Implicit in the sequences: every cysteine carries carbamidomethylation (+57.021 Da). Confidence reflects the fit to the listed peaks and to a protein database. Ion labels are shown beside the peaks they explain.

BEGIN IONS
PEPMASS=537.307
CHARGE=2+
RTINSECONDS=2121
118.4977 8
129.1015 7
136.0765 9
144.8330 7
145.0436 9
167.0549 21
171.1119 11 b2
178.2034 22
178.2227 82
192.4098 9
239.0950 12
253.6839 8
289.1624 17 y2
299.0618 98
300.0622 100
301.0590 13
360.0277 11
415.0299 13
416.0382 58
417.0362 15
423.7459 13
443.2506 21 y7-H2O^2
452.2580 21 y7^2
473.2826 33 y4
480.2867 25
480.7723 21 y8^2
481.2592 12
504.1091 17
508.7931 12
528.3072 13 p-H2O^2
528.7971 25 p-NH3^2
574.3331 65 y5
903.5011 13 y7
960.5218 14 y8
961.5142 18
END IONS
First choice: LGSK[GG]TALNR 0.99
Modifications: a diglycine remnant of ubiquitin on K4
Matched intensity: 30%
Bonds covered: 5 of 8

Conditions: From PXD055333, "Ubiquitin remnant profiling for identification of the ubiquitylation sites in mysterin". organism=Homo sapiens. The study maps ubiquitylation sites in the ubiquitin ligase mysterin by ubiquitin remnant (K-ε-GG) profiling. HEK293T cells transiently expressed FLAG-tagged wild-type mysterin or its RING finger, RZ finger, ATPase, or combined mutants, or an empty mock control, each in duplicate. Protein digestion was performed with trypsin. Instrument: Orbitrap Fusion Lumos (fragmentation by HCD).